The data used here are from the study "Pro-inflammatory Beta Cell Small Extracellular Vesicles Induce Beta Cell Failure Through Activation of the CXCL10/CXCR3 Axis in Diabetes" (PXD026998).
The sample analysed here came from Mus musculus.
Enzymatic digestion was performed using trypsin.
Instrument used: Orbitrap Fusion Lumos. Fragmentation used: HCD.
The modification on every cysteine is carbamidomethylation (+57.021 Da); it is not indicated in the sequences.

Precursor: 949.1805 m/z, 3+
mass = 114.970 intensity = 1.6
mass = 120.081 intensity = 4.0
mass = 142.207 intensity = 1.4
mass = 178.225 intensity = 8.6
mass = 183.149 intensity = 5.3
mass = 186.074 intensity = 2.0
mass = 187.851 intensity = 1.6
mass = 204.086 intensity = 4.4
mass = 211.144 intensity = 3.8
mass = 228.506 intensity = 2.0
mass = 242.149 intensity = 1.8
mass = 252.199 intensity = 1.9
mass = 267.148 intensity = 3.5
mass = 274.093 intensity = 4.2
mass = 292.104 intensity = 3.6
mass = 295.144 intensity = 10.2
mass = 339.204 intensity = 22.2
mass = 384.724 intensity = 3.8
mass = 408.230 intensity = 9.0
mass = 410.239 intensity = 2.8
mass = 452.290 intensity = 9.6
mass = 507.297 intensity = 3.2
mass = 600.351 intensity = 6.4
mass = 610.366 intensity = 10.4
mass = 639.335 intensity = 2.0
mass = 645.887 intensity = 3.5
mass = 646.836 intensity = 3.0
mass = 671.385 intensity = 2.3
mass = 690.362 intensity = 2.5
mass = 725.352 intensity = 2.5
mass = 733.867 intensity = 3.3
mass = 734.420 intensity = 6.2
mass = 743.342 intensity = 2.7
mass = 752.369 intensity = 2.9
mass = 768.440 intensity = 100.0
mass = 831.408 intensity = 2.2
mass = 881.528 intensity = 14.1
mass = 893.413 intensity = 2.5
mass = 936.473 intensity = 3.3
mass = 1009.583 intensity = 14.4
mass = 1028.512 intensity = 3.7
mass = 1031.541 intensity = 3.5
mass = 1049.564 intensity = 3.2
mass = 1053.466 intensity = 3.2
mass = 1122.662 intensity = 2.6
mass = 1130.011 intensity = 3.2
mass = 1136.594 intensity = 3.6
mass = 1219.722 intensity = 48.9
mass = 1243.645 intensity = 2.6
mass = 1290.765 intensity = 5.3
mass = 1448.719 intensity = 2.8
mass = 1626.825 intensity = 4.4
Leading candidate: FFIVNIDSLSSSSSAAPIQIPAPASVAR (prob. 99%)
Formula: C128H205N33O40
Precursor error: +6.1 ppm
Share of listed intensity explained: 82%
Bonds covered: 15 of 27
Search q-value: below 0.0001
Organism: Mus musculus
Peak annotations:
mass = 114.970 intensity = 1.6 ion = unknown
mass = 120.081 intensity = 4.0 ion = Imm-F
mass = 142.207 intensity = 1.4 ion = unknown
mass = 178.225 intensity = 8.6 ion = unknown
mass = 183.149 intensity = 5.3 ion = internal PI-CO
mass = 186.074 intensity = 2.0 ion = unknown
mass = 187.851 intensity = 1.6 ion = unknown
mass = 204.086 intensity = 4.4 ion = unknown
mass = 211.144 intensity = 3.8 ion = internal PI
mass = 228.506 intensity = 2.0 ion = unknown
mass = 242.149 intensity = 1.8 ion = internal IQ
mass = 252.199 intensity = 1.9 ion = unknown
mass = 267.148 intensity = 3.5 ion = a2+
mass = 274.093 intensity = 4.2 ion = unknown
mass = 292.104 intensity = 3.6 ion = unknown
mass = 295.144 intensity = 10.2 ion = b2+
mass = 339.204 intensity = 22.2 ion = internal PIQ
mass = 384.724 intensity = 3.8 ion = y8++
mass = 408.230 intensity = 9.0 ion = b3+
mass = 410.239 intensity = 2.8 ion = internal APIQ
mass = 452.290 intensity = 9.6 ion = internal PIQI
mass = 507.297 intensity = 3.2 ion = b4+
mass = 600.351 intensity = 6.4 ion = y6+
mass = 610.366 intensity = 10.4 ion = y12++
mass = 639.335 intensity = 2.0 ion = unknown
mass = 645.887 intensity = 3.5 ion = y13++
mass = 646.836 intensity = 3.0 ion = unknown
mass = 671.385 intensity = 2.3 ion = y7+
mass = 690.362 intensity = 2.5 ion = unknown
mass = 725.352 intensity = 2.5 ion = unknown
mass = 733.867 intensity = 3.3 ion = unknown
mass = 734.420 intensity = 6.2 ion = b6+
mass = 743.342 intensity = 2.7 ion = unknown
mass = 752.369 intensity = 2.9 ion = unknown
mass = 768.440 intensity = 100.0 ion = y8+
mass = 831.408 intensity = 2.2 ion = unknown
mass = 881.528 intensity = 14.1 ion = y9+
mass = 893.413 intensity = 2.5 ion = unknown
mass = 936.473 intensity = 3.3 ion = b8+
mass = 1009.583 intensity = 14.4 ion = y10+
mass = 1028.512 intensity = 3.7 ion = unknown
mass = 1031.541 intensity = 3.5 ion = b9-H2O+
mass = 1049.564 intensity = 3.2 ion = b9+
mass = 1053.466 intensity = 3.2 ion = unknown
mass = 1122.662 intensity = 2.6 ion = y11+
mass = 1130.011 intensity = 3.2 ion = unknown
mass = 1136.594 intensity = 3.6 ion = b10+
mass = 1219.722 intensity = 48.9 ion = y12+
mass = 1243.645 intensity = 2.6 ion = unknown
mass = 1290.765 intensity = 5.3 ion = y13+
mass = 1448.719 intensity = 2.8 ion = unknown
mass = 1626.825 intensity = 4.4 ion = b16+